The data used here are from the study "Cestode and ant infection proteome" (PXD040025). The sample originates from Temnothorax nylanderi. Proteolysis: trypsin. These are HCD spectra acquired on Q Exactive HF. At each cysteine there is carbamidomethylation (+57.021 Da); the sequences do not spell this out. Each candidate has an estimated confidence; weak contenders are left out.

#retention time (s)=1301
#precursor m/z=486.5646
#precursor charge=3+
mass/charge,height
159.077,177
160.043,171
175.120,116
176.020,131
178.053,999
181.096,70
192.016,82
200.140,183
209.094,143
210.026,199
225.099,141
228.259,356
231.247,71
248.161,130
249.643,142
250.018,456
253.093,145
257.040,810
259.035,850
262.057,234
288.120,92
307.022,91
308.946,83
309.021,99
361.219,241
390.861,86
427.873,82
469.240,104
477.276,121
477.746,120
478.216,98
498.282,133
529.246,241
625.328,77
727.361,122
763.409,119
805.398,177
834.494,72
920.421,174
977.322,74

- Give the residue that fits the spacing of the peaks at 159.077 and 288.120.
  Between the peaks lies a gap of 129.043, matching glutamate (E), for which the residue mass is 129.043.

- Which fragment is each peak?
  175.120: y1+ | 361.219: y3+ | 498.282: y4+ | 249.643: y4++ | 805.398: y7+ | 920.421: y8+ | 529.246: y9++ | 390.861: y10+++ | 159.077: b2+ | 288.120: b3+

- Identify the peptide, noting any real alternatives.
  SAELHDSGYHSVR (0.99)